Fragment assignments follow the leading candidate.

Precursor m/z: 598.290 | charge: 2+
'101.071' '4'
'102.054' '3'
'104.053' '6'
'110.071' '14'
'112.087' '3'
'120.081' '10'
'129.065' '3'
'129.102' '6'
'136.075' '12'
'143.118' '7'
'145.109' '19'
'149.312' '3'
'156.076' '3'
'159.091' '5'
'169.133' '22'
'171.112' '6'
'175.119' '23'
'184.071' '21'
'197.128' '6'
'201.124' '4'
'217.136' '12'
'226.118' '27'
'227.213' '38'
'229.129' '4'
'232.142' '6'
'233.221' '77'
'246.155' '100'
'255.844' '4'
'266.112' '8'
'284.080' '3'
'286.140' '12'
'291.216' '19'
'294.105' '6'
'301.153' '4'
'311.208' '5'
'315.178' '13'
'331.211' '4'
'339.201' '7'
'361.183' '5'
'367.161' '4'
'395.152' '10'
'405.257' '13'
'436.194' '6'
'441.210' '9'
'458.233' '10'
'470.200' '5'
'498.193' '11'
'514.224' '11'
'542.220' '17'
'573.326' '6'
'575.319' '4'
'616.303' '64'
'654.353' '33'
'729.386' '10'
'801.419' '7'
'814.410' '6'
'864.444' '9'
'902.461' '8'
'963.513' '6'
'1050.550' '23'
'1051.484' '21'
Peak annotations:
y1 +R	175.119
y2 +A	246.155
y3 +N(+0.98)	361.183
y4 +P	458.233
y6 +PV	654.353
y7 +F	801.419
y8 +T	902.461
b1 +(+144.10)-C(+45.99)	294.105
b2 +T	395.152
b3 +F	542.220
y2-NH3	229.129
y4-NH3	441.210
a1	266.112
a2	367.161
a3	514.224
imm R-NH3	112.087
imm F	120.081
whole tag	145.109
ID: (+144.10)-C(+45.99)TFPVPN(+0.98)AR (99%)
Elemental formula: C49[13C]3H82N13[15N]O14S2 | Backbone bonds with an ion: 7 of 8 | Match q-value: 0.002 | Neutral mass: 1194.565 Da

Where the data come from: Species in the dataset: Triticum aestivum and Triticum turgidum subsp. durum. Recorded for this sample: material: wholemeal flour (grain); extract: total extractable protein (50% 1-propanol, Tris-HCl, DTT), tryptic peptides; itraq mix: control cultivar (114, 116) and ATI-silenced line (115, 117). The sample was digested using trypsin. The measurements were made on Q Exactive HF.